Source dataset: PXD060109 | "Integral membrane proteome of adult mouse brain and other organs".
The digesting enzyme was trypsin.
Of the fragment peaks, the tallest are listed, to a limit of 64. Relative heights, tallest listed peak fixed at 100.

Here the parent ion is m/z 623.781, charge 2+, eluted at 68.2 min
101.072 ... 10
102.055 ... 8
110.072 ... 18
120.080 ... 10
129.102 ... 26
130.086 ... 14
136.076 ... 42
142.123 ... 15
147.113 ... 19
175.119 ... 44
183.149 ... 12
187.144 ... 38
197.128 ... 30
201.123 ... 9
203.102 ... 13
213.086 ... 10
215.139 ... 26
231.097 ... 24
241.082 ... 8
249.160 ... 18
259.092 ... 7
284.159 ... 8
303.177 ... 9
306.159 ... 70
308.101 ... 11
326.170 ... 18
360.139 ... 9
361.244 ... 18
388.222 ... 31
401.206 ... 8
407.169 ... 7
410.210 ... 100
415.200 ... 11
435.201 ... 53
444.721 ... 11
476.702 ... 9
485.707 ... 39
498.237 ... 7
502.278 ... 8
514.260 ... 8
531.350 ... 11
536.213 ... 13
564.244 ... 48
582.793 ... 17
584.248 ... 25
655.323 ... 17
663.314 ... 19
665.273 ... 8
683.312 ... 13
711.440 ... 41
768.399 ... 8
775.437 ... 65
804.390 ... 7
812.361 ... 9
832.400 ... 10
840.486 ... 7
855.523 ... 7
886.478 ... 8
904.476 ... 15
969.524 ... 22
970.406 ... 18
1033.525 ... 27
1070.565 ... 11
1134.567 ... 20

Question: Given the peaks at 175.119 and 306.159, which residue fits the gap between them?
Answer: The step is 131.040; methionine (M) has residue mass 131.040 and matches it.

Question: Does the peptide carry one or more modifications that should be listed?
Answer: Yes, it carries trioxidation on C3.

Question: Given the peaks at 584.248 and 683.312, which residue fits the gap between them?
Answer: gap=99.064; residue=valine (V); residue mass=99.068

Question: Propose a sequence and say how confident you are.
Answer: YLC[+47.9847]RVEEMR [strong]

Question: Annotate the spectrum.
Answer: 175.119 y1; 306.159 y2; 435.201 y3; 564.244 y4; 663.314 y5; 410.210 y6++; 970.406 y7; 485.707 y7++; 584.248 b4; 683.312 b5; 812.361 b6; 401.206 y6-H2O++; 476.702 y7-H2O++; 249.160 a2; 655.323 a5; 231.097 int EE-CO; 241.082 int EE-H2O; 259.092 int EE; 308.101 int C[+47.9847]R; 407.169 int C[+47.9847]RV; 514.260 int RVEE; 536.213 int C[+47.9847]RVE; 102.055 immonium E; 136.076 immonium Y

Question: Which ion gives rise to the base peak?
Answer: At m/z 410.210 the ion is y6++, which denotes the last 6 residues (RVEEMR), charge 2+.

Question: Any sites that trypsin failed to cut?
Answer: 1 left uncut: after R4.

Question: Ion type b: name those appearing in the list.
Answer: b4, b5 and b6.